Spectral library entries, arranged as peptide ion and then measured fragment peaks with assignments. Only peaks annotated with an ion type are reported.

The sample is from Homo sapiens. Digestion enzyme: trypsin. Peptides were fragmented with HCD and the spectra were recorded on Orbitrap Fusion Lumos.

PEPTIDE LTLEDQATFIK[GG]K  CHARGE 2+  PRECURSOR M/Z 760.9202
147.11 25.6 <y1+>; 187.14 59.6 <a2+>;
197.13 37.0 <b2-H2O+>; 215.14 85.0 <b2+>;
243.13 34.4 <internal LE>; 310.21 59.9 <b3-H2O+>;
358.16 28.8 <internal LED>; 389.25 71.6 <y2+>;
502.34 37.3 <y3+>; 649.41 42.4 <y4+>;
750.45 95.9 <y5+>; 821.50 30.9 <y6+>;
949.55 50.4 <y7+>; 1064.57 100.0 <y8+>;
1193.62 77.5 <y9+>; 1306.70 54.6 <y10+>
Reliability: confident, 98%

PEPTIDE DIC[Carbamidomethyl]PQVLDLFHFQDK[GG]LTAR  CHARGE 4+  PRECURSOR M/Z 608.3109
201.12 100.0 <a2+>; 226.12 42.3 <internal PQ>;
229.12 46.7 <b2+>; 389.15 31.7 <b3+>;
460.29 33.5 <y4+>; 615.33 83.8 <y9++>;
681.37 32.6 <y16+++>; 681.70 58.1 <y16+++ M+1>;
734.71 35.0 <y17+++>; 802.91 58.8 <y12++>;
859.45 83.0 <y13++>; 908.99 63.7 <y14++>;
945.52 29.4 <y7+>; 1092.58 54.2 <y8+>
Reliability: confident, 99%